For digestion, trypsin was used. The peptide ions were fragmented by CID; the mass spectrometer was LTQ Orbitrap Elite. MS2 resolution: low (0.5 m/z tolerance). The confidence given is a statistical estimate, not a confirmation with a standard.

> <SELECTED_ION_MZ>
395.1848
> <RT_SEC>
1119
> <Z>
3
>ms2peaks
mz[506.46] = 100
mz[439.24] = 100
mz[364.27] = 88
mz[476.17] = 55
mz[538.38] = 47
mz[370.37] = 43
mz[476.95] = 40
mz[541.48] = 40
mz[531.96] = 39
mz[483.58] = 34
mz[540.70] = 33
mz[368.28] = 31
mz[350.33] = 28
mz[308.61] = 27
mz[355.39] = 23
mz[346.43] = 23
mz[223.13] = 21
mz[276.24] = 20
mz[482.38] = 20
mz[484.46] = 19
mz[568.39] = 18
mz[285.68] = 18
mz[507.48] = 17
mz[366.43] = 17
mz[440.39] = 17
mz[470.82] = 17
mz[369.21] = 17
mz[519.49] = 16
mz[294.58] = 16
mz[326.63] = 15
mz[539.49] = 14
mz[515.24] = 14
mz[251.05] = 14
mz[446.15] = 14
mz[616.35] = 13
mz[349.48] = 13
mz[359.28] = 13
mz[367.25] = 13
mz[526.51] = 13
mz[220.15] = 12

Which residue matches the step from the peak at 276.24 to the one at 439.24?
Here the gap is 163.00, a match for tyrosine (Y) with its residue mass of 163.06.

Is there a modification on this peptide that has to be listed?
Modifications to report: none.

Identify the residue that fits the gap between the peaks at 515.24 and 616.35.
Gap of 101.11 observed, consistent with residue mass 101.05 for threonine (T).

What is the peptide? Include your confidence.
THEFTEYTR (confident, 99%)

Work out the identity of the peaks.
y2 276.24, y3 439.24, y4 568.39, b3 368.28, b4 515.24, b5 616.35, y3 isotope 440.39